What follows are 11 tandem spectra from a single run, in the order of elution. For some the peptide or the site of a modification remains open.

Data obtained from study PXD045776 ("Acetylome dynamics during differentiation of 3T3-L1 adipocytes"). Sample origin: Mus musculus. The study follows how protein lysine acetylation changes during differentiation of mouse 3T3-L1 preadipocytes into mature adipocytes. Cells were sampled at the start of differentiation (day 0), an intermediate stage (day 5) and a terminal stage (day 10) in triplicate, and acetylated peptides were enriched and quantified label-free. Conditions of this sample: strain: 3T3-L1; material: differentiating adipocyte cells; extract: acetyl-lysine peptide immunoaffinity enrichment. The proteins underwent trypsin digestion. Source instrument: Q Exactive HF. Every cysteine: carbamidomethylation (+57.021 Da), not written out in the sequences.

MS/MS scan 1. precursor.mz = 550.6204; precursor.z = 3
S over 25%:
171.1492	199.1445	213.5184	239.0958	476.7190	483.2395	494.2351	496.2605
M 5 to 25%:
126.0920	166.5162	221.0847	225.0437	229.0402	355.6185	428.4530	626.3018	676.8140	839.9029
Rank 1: VVVTMEHSAK[Acetyl]GNAHK 0.50; VVVTMEHSAKGNAHK[Acetyl] 0.35
Protein: Succinyl-CoA:3-ketoacid coenzyme A transferase 1, mitochondrial (Oxct1, Q9D0K2)
Organism: Mus musculus
Fragment assignments for the first candidate: 126.0920 imm K(ac)-NH3 | 171.1492 a2+ | 199.1445 b2+ | 496.2605 y9++ | 626.3018 y11++ | 676.8140 y12++

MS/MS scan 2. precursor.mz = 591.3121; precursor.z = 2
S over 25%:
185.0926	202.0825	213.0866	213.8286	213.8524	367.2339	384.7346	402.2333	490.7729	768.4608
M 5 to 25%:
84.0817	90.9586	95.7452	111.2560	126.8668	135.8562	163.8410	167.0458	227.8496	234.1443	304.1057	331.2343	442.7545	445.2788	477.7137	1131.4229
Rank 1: SNPDPK[Acetyl]VPASK 0.90
Monoisotopic mass: 1180.6088 Da
Protein: Medium-chain specific acyl-CoA dehydrogenase, mitochondrial (Acadm, P45952)
Organism: Mus musculus
Residues the ladder does not order: S1-N2, P3-D4, P5-V7, P8-A9, S10-K11
Fragment assignments: 84.0817 imm K-NH3 | 185.0926 int. PD-CO | 202.0825 b2+ | 213.0866 int. PD | 234.1443 y2+ | 367.2339 int. PK[Acetyl]V | 384.7346 y7++ | 402.2333 y4+ | 490.7729 y9++ | 768.4608 y7+

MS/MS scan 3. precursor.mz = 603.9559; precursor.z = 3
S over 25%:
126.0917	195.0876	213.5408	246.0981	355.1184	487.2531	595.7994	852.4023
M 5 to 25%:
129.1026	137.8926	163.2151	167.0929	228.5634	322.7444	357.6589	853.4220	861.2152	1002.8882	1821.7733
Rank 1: GHCPPAPAK[Acetyl]PMHPENK 0.90
Monoisotopic mass: 1808.8450 Da
Protein: B-cell CLL/lymphoma 9-like protein (Bcl9l, Q67FY2)
Organism: Mus musculus
Residues the ladder does not order: G1-H2, P4-A6, P7-K9, P10-H12, P13-K16
Fragment assignments: 126.0917 imm K(ac)-NH3 | 129.1026 y1-H2O+ | 167.0929 a2+ | 195.0876 b2+ | 355.1184 b3+ | 487.2531 y4+ | 595.7994 y10++ | 852.4023 y7+

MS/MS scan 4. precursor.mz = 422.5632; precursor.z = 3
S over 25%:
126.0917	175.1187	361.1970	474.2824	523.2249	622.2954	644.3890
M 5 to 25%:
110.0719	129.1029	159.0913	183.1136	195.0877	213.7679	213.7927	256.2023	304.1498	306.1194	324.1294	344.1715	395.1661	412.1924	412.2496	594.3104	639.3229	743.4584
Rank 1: HGEAQVK[Acetyl]IWR 0.99
Monoisotopic mass: 1264.6677 Da
Protein: Phosphoglycerate mutase 1 (Pgam1, Q9DBJ1)
Organism: Mus musculus
Residues the ladder does not order: H1-G2
Fragment assignments: 110.0719 imm H | 126.0917 imm K(ac)-NH3 | 159.0913 imm W | 175.1187 y1+ | 195.0877 b2+ | 306.1194 b3-H2O+ | 324.1294 b3+ | 344.1715 y2-NH3+ | 361.1970 y2+ | 395.1661 b4+ | 474.2824 y3+ | 523.2249 b5+ | 622.2954 b6+ | 644.3890 y4+ | 743.4584 y5+

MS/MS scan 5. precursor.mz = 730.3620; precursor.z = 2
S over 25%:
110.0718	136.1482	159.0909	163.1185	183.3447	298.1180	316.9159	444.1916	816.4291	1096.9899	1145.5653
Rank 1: WQELSPETSGK[Acetyl]R 0.90
Monoisotopic mass: 1458.7103 Da
Protein: E3 ubiquitin-protein ligase RNF216 (Rnf216, P58283)
Organism: Mus musculus
Residues the ladder does not order: W1-Q2, L4-S5, P6-R12
Fragment assignments: 159.0909 imm W | 298.1180 b2-NH3+ | 444.1916 b3+ | 816.4291 y7+ | 1145.5653 y10+

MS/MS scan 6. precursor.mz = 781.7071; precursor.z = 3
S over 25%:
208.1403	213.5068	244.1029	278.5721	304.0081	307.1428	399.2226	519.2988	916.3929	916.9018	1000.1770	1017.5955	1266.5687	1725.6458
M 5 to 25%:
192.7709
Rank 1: VEK[Acetyl]IGAQSHGDNSCGIEIVCK 0.50; [Acetyl]-VEKIGAQSHGDNSCGIEIVCK 0.05
Fragment assignments for the first candidate: 307.1428 y2+ | 399.2226 b3+ | 519.2988 y4+ | 916.3929 y17++ | 916.9018 y17++ iso1

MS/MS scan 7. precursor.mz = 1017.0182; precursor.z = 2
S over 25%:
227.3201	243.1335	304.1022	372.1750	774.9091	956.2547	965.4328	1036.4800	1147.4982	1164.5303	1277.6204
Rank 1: LEELTK[Acetyl]LQANCTNSITR 0.90
Monoisotopic mass: 2032.0259 Da
Protein: Transmembrane protein 120A (Tmem120a, Q8C1E7)
Organism: Mus musculus
Residues the ladder does not order: L1-E2, L4-K6, N10-R17
Fragment assignments: 243.1335 b2+ | 372.1750 b3+ | 965.4328 y8+ | 1036.4800 y9+ | 1147.4982 y10-NH3+ | 1164.5303 y10+ | 1277.6204 y11+

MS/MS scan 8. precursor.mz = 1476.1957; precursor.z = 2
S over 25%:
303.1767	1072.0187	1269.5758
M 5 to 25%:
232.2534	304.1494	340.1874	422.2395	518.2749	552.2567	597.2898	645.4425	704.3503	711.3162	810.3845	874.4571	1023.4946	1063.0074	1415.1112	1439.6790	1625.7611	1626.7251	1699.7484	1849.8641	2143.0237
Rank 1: EGAPIEPDPPVSHWK[Acetyl]PEAVYYEDGAR 0.90
Monoisotopic mass: 2950.3774 Da
Protein: Isoform 2 of Serine/threonine-protein phosphatase PGAM5, mitochondrial (Pgam5, Q8BX10-2)
Organism: Mus musculus
Residues the ladder does not order: E1-E6, P7-D8, P10-V11, S12-H13, P16-D23, G24-R26
Fragment assignments: 303.1767 y3+ | 340.1874 int. PIE | 518.2749 int. PPVSH | 597.2898 b6+ | 704.3503 int. PPVSHW | 1023.4946 y17++ | 1063.0074 y18-H2O++ | 1072.0187 y18++ | 1269.5758 y11+ | 1439.6790 y12+ | 1625.7611 y13+ | 1849.8641 y15+ | 2143.0237 y18+

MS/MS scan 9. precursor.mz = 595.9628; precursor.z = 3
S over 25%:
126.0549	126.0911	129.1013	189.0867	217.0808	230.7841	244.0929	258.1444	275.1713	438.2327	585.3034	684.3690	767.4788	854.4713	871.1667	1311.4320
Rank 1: SEIDMNEIK[Acetyl]VFYQK 0.90
Monoisotopic mass: 1784.8655 Da
Protein: Annexin A1 (Anxa1, P10107)
Organism: Mus musculus
Residues the ladder does not order: S1-E2, I3-I8, Q13-K14
Fragment assignments: 126.0911 imm K(ac)-NH3 | 129.1013 y1-H2O+ | 189.0867 a2+ | 217.0808 b2+ | 244.0929 int. NE | 258.1444 y2-NH3+ | 275.1713 y2+ | 438.2327 y3+ | 585.3034 y4+ | 684.3690 y5+ | 854.4713 y6+

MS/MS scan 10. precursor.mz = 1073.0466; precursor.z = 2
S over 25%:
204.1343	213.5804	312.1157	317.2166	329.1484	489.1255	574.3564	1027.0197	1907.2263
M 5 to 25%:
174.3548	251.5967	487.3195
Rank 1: QAEMEGAVQSIQGELSK[Acetyl]LGK 0.90
Monoisotopic mass: 2144.0783 Da
Protein: Caveolae-associated protein 1 (Cavin1, O54724)
Organism: Mus musculus
Residues the ladder does not order: Q1-E3, M4-L15, G19-K20
Fragment assignments: 204.1343 y2+ | 312.1157 b3-NH3+ | 317.2166 y3+ | 329.1484 b3+ | 487.3195 y4+ | 574.3564 y5+

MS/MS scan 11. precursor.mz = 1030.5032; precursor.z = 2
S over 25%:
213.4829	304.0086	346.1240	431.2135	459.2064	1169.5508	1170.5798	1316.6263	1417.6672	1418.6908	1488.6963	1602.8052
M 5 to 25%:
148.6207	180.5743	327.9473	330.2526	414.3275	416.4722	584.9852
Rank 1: TEDLLATFSEFQEK[Acetyl]GFR 0.90
Monoisotopic mass: 2058.9898 Da
Protein: R3H and coiled-coil domain-containing protein 1 (R3hcc1, Q8BSI6)
Organism: Mus musculus
Residues the ladder does not order: T1-D3, S9-R17
Fragment assignments: 346.1240 b3+ | 431.2135 a4+ | 459.2064 b4+ | 1169.5508 y9+ | 1316.6263 y10+ | 1417.6672 y11+ | 1488.6963 y12+